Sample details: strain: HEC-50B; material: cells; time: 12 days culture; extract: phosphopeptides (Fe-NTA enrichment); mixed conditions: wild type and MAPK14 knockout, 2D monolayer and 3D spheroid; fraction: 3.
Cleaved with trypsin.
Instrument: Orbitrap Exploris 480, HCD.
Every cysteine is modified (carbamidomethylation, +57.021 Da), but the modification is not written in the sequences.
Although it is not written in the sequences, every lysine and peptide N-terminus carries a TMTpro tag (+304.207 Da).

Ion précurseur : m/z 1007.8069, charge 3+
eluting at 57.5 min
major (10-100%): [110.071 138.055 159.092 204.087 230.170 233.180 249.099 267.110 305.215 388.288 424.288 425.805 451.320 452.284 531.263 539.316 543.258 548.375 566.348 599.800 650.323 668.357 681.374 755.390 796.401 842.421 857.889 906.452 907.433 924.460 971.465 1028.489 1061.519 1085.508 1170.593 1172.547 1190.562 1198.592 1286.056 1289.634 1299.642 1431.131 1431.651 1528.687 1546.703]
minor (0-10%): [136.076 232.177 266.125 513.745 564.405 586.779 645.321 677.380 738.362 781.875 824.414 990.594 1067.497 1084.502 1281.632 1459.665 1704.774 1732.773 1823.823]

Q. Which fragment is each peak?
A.
- 451.320: y1 +K
- 566.348: y2 +D
- 681.374: y3 +D
- 796.401: y4 +D
- 924.460: y5 +Q
- 1061.519: y6 +H
- 531.263: y6++
- 1190.562: y7 +E
- 1289.634: y8 +V
- 645.321: y8++
- 738.362: y9++ +W
- 781.875: y10++ +S
- 1823.823: y12 +TC
- 452.284: b1 +F
- 539.316: b2 +S
- 668.357: b3 +E
- 755.390: b4 +S
- 842.421: b5 +S
- 971.465: b6 +E
- 1028.489: b7 +G
- 1085.508: b8 +G
- 1198.592: b9 +I
- 1299.642: b10 +T
- 1459.665: b11 +C
- 1546.703: b12 +S
- 1732.773: b13 +W
- 1286.056: b20++
- 906.452: y5-H2O
- 907.433: y5-NH3
- 1172.547: y7-H2O
- 586.779: y7-H2O++
- 1704.774: y11-H2O
- 824.414: b5-H2O
- 1067.497: b8-H2O
- 1281.632: b10-H2O
- 1528.687: b12-H2O
- 424.288: a1
- 1170.593: a9
- 249.099: EH-H2O internal
- 266.125: HQ internal
- 267.110: EH internal
- 110.071: immonium H
- 159.092: immonium W
- 305.215: intact tag

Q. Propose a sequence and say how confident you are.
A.
* FSESSEGGITCSWVEHQDDDK (prob. 99%)

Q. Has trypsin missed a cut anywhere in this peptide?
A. The peptide contains none.

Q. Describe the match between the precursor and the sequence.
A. The expected m/z is 1007.8058, making the error +1.1 ppm.

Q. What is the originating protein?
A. Signal transducer and activator of transcription 2 (STAT2, P52630), residues 602 to 622.